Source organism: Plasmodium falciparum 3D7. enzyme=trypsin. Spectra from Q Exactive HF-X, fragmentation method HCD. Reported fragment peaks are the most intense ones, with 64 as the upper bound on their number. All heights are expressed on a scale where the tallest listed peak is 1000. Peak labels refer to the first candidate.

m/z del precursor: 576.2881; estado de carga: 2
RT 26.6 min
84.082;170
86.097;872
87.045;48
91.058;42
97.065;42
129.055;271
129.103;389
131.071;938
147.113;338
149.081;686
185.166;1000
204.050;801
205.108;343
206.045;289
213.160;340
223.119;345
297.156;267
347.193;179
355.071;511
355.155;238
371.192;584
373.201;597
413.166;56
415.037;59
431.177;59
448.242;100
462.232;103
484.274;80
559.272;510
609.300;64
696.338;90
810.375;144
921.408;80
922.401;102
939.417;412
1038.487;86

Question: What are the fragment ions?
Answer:
84.082	Imm-K-NH3
86.097	Imm-L/I
129.103	y1-H2O
147.113	y1
185.166	a2
213.160	b2
462.232	y4
609.300	y5
696.338	y6
810.375	y7
921.408	y8-H2O
922.401	y8-NH3
939.417	y8
1038.487	y9

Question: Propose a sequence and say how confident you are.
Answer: IVENSFNNSK
Match probability: 0.99

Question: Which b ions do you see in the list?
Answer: b2.

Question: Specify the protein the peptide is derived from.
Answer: Calcium-dependent protein kinase 4 (CDPK4, Q8IBS5), residues 43 to 52.

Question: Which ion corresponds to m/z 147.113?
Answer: The ion y1 gives the peak at m/z 147.113; it corresponds to the last residue (K), charge 1+.